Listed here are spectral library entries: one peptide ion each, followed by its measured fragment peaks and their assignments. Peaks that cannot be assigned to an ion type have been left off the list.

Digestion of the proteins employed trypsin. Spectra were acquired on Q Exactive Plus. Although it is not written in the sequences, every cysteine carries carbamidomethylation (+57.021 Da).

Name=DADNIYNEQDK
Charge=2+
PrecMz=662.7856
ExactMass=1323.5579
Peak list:
[129.102,17] (y1-H2O)
[130.086,5] (y1-NH3)
[147.113,5] (y1)
[159.076,33] (a2)
[187.071,31] (b2)
[230.077,9] (internal DN)
[302.100,8] (b3)
[373.170,5] (y3-NH3)
[399.115,5] (b4-NH3)
[416.142,19] (b4)
[519.245,8] (y4)
[529.225,6] (b5)
[616.254,8] (y5-NH3)
[633.280,21] (y5)
[796.347,100] (y6)
[806.333,6] (b7)
[909.427,10] (y7)
END
Chance of being right: 99%